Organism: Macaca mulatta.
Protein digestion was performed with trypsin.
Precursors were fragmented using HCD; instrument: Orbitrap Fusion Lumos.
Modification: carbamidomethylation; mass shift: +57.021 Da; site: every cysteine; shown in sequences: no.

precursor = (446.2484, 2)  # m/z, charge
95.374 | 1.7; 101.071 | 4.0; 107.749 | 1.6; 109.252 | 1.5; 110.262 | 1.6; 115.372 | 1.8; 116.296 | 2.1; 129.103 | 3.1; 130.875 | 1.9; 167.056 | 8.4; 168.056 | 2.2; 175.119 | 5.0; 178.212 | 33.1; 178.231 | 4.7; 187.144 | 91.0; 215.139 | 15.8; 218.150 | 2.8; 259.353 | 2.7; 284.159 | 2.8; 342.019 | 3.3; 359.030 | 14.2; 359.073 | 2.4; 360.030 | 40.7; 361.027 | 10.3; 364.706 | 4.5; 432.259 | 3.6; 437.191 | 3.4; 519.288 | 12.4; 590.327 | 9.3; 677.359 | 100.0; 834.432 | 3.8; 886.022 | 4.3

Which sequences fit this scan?
  TISASLGSR [very high]

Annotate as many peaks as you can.
175.119	y1
187.144	a2
215.139	b2
284.159	b3-H2O
432.259	y4
519.288	y5
590.327	y6
677.359	y7

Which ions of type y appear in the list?
y1, y4, y5, y6 and y7.

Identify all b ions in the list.
b2.

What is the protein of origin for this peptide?
Interleukin-1 receptor type 2 (EGK_05626, A0A8J8XTE9), residues 245 to 253 (shared; other genes: 1).